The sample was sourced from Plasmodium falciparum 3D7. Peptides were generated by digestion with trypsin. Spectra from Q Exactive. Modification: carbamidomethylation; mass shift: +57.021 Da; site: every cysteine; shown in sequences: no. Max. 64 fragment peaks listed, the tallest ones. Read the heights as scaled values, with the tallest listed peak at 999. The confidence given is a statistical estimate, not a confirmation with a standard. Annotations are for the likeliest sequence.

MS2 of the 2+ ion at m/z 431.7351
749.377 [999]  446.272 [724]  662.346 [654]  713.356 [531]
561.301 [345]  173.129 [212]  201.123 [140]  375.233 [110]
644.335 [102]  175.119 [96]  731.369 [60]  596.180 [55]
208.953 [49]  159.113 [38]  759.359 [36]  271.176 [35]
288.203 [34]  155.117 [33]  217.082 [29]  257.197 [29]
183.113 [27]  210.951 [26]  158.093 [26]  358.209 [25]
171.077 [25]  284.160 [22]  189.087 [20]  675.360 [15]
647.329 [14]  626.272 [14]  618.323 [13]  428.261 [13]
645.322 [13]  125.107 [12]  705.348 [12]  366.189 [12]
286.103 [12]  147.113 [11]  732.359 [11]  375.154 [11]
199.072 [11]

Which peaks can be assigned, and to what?
175.12 y1, 288.20 y2, 375.23 y3, 446.27 y4, 561.30 y5, 662.35 y6, 749.38 y7, 201.12 b2, 158.09 y1-NH3, 271.18 y2-NH3, 358.21 y3-NH3, 428.26 y4-H2O, 644.34 y6-H2O, 645.32 y6-NH3, 731.37 y7-H2O, 732.36 y7-NH3, 366.19 y7-H2O(2+), 183.11 b2-H2O, 284.16 b3-H2O, 173.13 a2, 171.08 internal ST-H2O, 189.09 internal ST, 199.07 internal TD-H2O, 217.08 internal TD, 375.15 internal STDA

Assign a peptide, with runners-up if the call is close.
#1 ISTDASLR | firm, 99%

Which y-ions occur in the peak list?
y1, y2, y3, y4, y5, y6 and y7.

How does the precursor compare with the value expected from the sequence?
Error +0.1 ppm vs. calculated m/z 431.7351.

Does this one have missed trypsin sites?
The peptide contains none.